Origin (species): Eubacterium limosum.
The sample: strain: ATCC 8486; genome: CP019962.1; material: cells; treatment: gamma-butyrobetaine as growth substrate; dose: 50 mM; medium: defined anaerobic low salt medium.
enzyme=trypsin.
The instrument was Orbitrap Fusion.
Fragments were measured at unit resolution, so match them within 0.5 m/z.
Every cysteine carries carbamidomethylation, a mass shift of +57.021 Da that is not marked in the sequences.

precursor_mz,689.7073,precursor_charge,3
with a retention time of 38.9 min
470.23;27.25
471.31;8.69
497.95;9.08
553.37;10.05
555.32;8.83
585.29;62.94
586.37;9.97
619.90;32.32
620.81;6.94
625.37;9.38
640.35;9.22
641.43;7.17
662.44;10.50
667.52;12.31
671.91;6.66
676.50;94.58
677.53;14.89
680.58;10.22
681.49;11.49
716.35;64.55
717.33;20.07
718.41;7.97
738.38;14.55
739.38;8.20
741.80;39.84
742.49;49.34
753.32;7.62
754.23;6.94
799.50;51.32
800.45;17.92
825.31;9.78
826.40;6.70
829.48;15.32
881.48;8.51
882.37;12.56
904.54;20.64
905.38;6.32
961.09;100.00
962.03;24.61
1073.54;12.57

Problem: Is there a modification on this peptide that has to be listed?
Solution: None to report.

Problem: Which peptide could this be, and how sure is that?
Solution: GKIEPADAVIDEIMDPILK
Conf.: 99%

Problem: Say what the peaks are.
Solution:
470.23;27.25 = y4
471.31;8.69 = y4+i
497.95;9.08 = b10²⁺
553.37;10.05 = ?
555.32;8.83 = b11²⁺
585.29;62.94 = y5
586.37;9.97 = y5+i
619.90;32.32 = b12²⁺
620.81;6.94 = ?
625.37;9.38 = ?
640.35;9.22 = ?
641.43;7.17 = ?
662.44;10.50 = ?
667.52;12.31 = b13-H2O²⁺
671.91;6.66 = ?
676.50;94.58 = b13²⁺
677.53;14.89 = ?
680.58;10.22 = ?
681.49;11.49 = ?
716.35;64.55 = y6
717.33;20.07 = y6+i
718.41;7.97 = ?
738.38;14.55 = ?
739.38;8.20 = ?
741.80;39.84 = b14²⁺
742.49;49.34 = ?
753.32;7.62 = ?
754.23;6.94 = ?
799.50;51.32 = b15²⁺
800.45;17.92 = ?
825.31;9.78 = ?
826.40;6.70 = ?
829.48;15.32 = y7
881.48;8.51 = b9
882.37;12.56 = ?
904.54;20.64 = b17²⁺
905.38;6.32 = ?
961.09;100.00 = b18²⁺
962.03;24.61 = ?
1073.54;12.57 = y9